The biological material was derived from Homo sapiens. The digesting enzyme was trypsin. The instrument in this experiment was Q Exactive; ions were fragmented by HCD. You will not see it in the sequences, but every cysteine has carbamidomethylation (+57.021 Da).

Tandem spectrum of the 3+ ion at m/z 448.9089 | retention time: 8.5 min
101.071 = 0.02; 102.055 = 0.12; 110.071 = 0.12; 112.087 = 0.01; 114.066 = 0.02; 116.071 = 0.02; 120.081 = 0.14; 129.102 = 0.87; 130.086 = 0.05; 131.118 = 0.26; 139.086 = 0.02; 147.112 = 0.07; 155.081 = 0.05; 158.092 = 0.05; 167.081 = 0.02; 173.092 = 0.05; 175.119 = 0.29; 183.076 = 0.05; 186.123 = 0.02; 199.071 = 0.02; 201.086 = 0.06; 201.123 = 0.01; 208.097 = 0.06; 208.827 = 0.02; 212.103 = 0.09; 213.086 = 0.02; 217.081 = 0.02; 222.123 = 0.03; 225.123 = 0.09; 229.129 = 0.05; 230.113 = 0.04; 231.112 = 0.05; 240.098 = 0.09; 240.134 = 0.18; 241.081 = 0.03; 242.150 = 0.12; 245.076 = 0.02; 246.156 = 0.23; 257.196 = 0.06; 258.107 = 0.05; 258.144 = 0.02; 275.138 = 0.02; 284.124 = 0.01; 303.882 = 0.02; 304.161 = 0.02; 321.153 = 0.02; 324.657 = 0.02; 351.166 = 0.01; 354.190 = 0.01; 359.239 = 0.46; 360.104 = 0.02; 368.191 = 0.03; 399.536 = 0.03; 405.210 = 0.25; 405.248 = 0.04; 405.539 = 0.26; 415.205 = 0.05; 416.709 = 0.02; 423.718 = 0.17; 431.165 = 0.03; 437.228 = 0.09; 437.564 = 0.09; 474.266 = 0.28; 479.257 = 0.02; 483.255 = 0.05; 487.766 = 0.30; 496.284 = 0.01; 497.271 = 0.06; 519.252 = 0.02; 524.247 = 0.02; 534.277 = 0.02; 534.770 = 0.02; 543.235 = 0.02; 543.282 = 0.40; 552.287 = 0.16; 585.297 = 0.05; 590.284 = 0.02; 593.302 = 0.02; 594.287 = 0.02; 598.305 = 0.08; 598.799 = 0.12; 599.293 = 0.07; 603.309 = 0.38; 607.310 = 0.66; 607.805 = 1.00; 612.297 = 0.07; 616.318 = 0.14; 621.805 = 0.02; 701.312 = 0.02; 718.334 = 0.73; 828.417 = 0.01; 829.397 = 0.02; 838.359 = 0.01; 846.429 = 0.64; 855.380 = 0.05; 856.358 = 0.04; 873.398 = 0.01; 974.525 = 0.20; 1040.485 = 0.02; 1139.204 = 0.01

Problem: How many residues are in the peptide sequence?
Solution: Its length is 11 residues.

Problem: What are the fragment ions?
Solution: 101.071 Imm-Q, 102.055 Imm-E, 112.087 Imm-R-NH3, 158.092 y1-NH3, 175.119 y1, 217.081 internal-DE-CO, 225.123 b2-NH3, 229.129 y2-NH3, 230.113 internal-QE-CO, 240.098 internal-QE-H2O, 240.134 internal-EK-H2O, 242.150 b2, 245.076 internal-DE, 246.156 y2, 257.196 internal-KK, 258.107 internal-QE, 258.144 internal-EK, 359.239 y3, 360.104 internal-DED, 415.205 y7-NH3^2+, 423.718 y7^2+, 474.266 y4, 479.257 y8-NH3^2+, 487.766 y8^2+, 543.282 y9-H2O^2+, 552.287 y9^2+, 585.297 y5-H2O, 603.309 y5, 607.310 y10-H2O^2+, 607.805 y10-NH3^2+, 616.318 y10^2+, 701.312 y6-NH3, 718.334 y6, 828.417 y7-H2O, 829.397 y7-NH3, 846.429 y7, 974.525 y8

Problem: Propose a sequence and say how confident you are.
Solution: IQEKKDEDIAR, probability 99%

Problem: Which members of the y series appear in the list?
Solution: y1, y2, y3, y4, y5, y6, y7, y8, y9 and y10.

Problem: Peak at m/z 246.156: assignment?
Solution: The ion observed at m/z 246.156 is y2. It represents the last 2 residues (AR), charge 1+.

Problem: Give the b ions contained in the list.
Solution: b2.

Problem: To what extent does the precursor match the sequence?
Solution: Error in ppm: +0.3 (calculated m/z 448.9088).